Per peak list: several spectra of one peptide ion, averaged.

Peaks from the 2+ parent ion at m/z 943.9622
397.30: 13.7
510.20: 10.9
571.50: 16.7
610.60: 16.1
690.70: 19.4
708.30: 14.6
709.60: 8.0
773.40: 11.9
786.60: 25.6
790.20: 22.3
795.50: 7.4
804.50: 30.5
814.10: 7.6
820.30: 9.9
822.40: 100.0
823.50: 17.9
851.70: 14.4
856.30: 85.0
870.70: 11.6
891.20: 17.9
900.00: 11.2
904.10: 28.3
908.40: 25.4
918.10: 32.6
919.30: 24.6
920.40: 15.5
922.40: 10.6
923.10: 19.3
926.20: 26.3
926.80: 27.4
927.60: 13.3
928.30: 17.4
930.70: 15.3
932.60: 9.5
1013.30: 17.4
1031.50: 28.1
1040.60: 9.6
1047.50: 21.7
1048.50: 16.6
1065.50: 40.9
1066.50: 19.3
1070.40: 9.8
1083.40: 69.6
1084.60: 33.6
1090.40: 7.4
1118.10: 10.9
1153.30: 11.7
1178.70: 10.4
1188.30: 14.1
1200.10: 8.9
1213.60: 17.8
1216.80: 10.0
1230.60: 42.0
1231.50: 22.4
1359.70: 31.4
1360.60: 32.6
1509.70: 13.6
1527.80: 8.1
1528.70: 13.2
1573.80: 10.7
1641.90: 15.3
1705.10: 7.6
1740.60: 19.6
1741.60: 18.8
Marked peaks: 822.40 [y7]; 1083.40 [y9]; 1230.60 [y10]; 1359.70 [y11]; 1573.80 [y13]; 908.40 [y15 2+]; 804.50 [b7]; 1065.50 [b9]; 1527.80 [b13]; 1641.90 [b14]; 708.30 [y6-NH3]; 1213.60 [y10-NH3]; 397.30 [b4-H2O]; 510.20 [b5-H2O]; 786.60 [b7-H2O]; 1047.50 [b9-H2O]; 1509.70 [b13-H2O]; 823.50 [y7 iso1]; 1066.50 [b9 iso1]; 1084.60 [y9 iso1]; 1231.50 [y10 iso1]; 1360.60 [y11 iso1]
Sequences that fit:
  AIETIEFFNPDSYNVK (confident)
PTMs: none
Chemical formula: C87H127N19O28
Matched intensity: 46%
Backbone bonds with an ion: 8 of 15
Source protein: Probable 6-phosphofructo-2-kinase C222.13c (SPAC222.13c, Q9UTE1)
Position in protein: 437-452
Organism: Schizosaccharomyces pombe
Order not fixed by the main ion series: I2-E3, T4-I5, F8-N9, P10-Y13, V15-K16

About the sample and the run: The sample derives from Schizosaccharomyces pombe. Fragmentation = CID. Fragment m/z values are accurate only to about 0.5.